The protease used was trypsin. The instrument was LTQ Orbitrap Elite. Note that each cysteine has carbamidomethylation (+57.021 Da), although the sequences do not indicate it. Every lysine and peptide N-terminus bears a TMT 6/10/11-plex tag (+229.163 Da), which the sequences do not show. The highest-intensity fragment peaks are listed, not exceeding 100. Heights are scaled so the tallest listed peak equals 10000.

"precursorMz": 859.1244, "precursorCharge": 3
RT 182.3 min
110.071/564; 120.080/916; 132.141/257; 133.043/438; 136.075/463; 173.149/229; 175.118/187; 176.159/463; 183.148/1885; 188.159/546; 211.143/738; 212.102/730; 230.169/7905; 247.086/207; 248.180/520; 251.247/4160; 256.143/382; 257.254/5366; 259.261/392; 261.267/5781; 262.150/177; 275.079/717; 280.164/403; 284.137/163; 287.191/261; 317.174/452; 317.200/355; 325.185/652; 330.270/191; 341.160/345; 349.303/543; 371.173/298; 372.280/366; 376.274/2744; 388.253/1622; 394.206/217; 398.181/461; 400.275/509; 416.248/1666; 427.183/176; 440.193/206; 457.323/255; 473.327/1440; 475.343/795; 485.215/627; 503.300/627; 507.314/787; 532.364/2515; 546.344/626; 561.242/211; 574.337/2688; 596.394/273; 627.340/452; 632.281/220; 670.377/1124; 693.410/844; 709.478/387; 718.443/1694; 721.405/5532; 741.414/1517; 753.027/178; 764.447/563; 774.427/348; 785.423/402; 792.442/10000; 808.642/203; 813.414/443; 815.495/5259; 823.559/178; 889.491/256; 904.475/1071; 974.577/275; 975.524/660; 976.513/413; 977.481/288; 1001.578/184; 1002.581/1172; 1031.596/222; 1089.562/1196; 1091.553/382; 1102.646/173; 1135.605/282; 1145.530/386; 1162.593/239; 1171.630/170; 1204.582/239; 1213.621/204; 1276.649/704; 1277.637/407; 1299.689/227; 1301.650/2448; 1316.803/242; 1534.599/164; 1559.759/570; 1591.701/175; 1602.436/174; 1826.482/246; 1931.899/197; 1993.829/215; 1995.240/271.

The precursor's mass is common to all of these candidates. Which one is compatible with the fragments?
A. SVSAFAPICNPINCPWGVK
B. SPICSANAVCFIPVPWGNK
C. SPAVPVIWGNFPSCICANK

It's A: SVSAFAPICNPINCPWGVK. The counts of b and y ions that match are 15 for A, 2 for B and 2 for C.

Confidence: almost certain
What each peak is: {"immonium F": 120.080, "immonium C(cam)": 133.043, "intact tag": 230.169, "b_1": 317.200, "int. NPI": 325.185, "int. PWG": 341.160, "int. PIC": 371.173, "y_1": 376.274, "y_2": 475.343, "int. PICN": 485.215, "b_3": 503.300, "y_3": 532.364, "a_4": 546.344, "b_4": 574.337, "a_5": 693.410, "y_4": 718.443, "b_5": 721.405, "a_6": 764.447, "b_6-H2O": 774.427, "b_6": 792.442, "y_5": 815.495, "b_7": 889.491, "a_8": 974.577, "y_6": 975.524, "b_8": 1002.581, "y_7": 1089.562, "b_10": 1276.649}